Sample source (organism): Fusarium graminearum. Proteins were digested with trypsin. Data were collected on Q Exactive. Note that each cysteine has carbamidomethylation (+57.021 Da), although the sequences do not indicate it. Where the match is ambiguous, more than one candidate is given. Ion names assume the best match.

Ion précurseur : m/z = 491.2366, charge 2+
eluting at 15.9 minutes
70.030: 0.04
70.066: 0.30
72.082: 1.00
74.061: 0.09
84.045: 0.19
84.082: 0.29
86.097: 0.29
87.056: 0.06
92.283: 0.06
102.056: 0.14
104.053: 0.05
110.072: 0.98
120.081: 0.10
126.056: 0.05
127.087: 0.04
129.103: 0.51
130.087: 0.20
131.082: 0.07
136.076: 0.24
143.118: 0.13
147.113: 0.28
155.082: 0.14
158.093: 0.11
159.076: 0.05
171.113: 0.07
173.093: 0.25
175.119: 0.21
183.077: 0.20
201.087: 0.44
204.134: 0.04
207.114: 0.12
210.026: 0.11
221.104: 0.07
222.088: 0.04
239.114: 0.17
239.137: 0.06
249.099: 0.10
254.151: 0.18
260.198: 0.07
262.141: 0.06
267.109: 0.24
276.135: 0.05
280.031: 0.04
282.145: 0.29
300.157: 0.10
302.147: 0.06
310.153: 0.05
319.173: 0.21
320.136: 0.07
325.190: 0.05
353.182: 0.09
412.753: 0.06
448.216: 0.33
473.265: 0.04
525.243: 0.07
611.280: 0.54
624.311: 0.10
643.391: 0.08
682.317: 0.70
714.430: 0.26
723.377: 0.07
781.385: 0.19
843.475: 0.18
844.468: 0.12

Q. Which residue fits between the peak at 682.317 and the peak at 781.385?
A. The match is valine (V): gap 99.068, residue mass 99.068.

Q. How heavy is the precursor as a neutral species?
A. It is 980.459 Da, since (m/z − 1.00728) × 2 gives that value.

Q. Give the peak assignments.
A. 72.082: imm V | 682.317: y(6) | 611.280: y(5) | 201.087: b(2) | 448.216: y(4) | 282.145: b(3)-H2O | 173.093: a(2) | 136.076: imm Y | 175.119: y(1) | 319.173: y(3) | 183.077: b(2)-H2O | 781.385: y(7) | 84.045: imm E-H2O | 102.056: a(1) | 143.118: int AV-CO | 158.093: y(1)-NH3 | 300.157: b(3) | 353.182: b(4)-H2O | 171.113: int AV | 302.147: y(3)-NH3

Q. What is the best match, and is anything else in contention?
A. EAVAYESGR (prob. 99%)